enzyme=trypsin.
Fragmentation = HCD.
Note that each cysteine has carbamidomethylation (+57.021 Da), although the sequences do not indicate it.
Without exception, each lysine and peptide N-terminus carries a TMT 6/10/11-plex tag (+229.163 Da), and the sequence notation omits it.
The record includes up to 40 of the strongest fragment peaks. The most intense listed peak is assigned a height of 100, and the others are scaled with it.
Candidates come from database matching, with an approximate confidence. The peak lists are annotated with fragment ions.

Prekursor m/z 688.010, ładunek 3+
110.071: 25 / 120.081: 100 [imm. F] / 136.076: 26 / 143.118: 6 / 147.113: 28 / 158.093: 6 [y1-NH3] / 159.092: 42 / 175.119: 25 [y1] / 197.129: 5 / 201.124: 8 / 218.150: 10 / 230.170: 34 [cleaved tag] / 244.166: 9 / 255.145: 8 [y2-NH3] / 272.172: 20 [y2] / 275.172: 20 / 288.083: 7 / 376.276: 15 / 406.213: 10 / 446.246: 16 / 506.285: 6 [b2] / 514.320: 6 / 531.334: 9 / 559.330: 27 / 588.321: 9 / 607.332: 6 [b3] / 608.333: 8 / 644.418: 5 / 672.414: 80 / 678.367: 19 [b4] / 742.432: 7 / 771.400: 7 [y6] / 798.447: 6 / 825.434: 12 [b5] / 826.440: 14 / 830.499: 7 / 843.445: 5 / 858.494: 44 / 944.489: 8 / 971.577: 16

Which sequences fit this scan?
FETAFFM[+15.9949]TALEQEPR
Match confidence: confident, 99%
Also possible: -

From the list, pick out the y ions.
y1, y2 and y6.